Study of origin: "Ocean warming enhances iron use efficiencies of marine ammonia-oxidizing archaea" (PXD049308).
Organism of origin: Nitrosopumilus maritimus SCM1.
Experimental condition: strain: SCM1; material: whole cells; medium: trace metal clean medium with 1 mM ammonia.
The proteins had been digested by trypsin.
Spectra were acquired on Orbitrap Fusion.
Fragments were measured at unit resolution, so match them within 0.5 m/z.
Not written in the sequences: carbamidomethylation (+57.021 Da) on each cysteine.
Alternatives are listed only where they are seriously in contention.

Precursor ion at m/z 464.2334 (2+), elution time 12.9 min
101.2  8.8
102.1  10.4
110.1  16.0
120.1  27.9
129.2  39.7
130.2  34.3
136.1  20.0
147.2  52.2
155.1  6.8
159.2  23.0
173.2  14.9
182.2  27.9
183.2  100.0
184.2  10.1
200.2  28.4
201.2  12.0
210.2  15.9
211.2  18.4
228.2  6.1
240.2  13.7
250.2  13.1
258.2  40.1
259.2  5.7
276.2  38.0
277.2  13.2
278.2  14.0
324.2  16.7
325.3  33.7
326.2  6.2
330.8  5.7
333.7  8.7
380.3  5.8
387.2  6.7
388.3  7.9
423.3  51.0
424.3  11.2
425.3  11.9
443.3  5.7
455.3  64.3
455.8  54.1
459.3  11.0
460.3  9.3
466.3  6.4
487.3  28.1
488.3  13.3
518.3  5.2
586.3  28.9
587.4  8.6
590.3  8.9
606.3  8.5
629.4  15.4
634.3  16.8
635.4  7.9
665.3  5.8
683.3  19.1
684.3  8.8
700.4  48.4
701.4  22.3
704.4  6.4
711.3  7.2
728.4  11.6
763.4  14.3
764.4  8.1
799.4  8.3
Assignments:
ion	m/z
y1	147.2
y2	276.2
y3	423.3
y4	586.3
y5	700.4
y6	799.4
b2	228.2
y1-H2O	129.2
y2-H2O	258.2
y5-NH3	683.3
b2-H2O	210.2
b2-NH3	211.2
b3-H2O	324.2
b3-NH3	325.3
b4-H2O	487.3
b5-H2O	634.3
b6-H2O	763.4
a1	101.2
a2	200.2
p-H2O++	455.3
imm(F)	120.1
imm(Y)	136.1
y3 isotope	424.3
y4 isotope	587.4
y5-NH3 isotope	684.3
y5 isotope	701.4
Sequence: QVNYFEK - high, 99%
PTMs: none
Calculated monoisotopic mass: 926.4498 Da
Share of listed intensity explained: 55%
Cleavages seen: 6 of 6
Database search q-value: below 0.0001
Organism: Nitrosopumilus maritimus
Observed mass: 926.452 Da
Order not shown by the fragments: none